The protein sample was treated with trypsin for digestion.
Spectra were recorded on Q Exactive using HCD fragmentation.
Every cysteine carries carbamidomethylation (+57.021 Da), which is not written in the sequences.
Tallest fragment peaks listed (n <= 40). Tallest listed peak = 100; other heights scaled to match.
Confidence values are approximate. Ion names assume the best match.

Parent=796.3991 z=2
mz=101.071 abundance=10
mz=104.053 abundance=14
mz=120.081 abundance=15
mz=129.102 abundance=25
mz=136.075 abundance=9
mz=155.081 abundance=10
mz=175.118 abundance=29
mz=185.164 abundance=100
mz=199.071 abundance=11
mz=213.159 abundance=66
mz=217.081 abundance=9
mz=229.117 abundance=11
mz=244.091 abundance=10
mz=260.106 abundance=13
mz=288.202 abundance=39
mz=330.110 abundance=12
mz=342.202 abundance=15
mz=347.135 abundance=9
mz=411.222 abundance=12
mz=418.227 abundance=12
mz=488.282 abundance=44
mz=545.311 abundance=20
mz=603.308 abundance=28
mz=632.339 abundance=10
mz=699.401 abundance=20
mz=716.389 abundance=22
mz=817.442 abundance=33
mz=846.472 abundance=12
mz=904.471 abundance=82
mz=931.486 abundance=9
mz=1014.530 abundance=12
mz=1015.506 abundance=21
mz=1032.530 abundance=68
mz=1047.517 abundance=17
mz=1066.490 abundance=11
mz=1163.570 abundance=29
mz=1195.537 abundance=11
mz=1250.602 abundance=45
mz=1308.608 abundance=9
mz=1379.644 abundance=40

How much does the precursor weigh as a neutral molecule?
By the relation M = (m/z − 1.00728) × 2, M is 1590.784 Da.

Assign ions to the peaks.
{"175.118": "y1", "288.202": "y2", "488.282": "y4", "603.308": "y5", "716.389": "y6", "817.442": "y7", "904.471": "y8", "1032.530": "y9", "1163.570": "y10", "1250.602": "y11", "1379.644": "y12", "213.159": "b2", "342.202": "b3", "1015.506": "y9-NH3", "411.222": "b4-H2O", "185.164": "a2", "199.071": "int. ES-H2O", "217.081": "int. ES", "229.117": "int. VE", "260.106": "int. MQ", "347.135": "int. SMQ", "101.071": "imm(Q)", "104.053": "imm(M)"}

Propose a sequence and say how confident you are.
IVESMQSTLDAEIR, 0.99

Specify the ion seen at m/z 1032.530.
The annotation at m/z 1032.530 is y9, which stands for the last 9 residues (QSTLDAEIR), charge 1+.

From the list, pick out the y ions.
y1, y2, y4, y5, y6, y7, y8, y9, y10, y11 and y12.